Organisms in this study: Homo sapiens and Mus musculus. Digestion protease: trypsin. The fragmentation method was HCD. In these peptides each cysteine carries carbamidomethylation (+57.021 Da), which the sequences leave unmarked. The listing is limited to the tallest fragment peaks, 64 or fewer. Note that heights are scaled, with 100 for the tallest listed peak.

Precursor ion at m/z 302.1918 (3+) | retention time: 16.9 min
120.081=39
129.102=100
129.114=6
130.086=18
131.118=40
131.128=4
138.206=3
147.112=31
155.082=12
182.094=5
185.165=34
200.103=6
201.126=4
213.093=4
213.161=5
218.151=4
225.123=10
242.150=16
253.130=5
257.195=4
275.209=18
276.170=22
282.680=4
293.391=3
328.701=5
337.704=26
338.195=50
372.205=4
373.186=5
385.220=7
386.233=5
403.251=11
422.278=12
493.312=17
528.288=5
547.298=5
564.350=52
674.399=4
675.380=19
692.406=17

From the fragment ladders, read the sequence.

With a charge of 3+, the precursor at m/z 302.1918 amounts to 903.554 Da as a neutral molecule.

The y series is read from the C-terminus and starts from water plus a proton (19.018):
y1 147.112: +128.094 = K
y2 275.209: +128.097 = K
y3 422.278: +147.069 = F
y4 493.312: +71.034 = A
y5 564.350: +71.038 = A
y6 692.406: +128.056 = Q
Subtract the last y ion from the whole peptide (MH+): 212.15 = possibly L/I + V (order not shown)

Combined: {212.15}QAAFKK. These steps give only the mass of each gap.

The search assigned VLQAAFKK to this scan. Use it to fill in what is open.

212.15 Da is VL, whose residues add up to 212.152.
Whole peptide: calculated 903.554 Da, measured 903.554.

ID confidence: near certain
Peak assignments: 129.102: y1-H2O; 564.350: y5; 338.195: y6-NH3^2+; 120.081: immonium F; 185.165: a2; 147.112: y1; 276.170: int FK; 675.380: y6-NH3; 130.086: y1-NH3; 275.209: y2; 493.312: y4; 692.406: y6; 242.150: int LQ; 422.278: y3; 403.251: y7^2+; 200.103: int QA; 213.161: b2; 257.195: y2-H2O; 282.680: y5^2+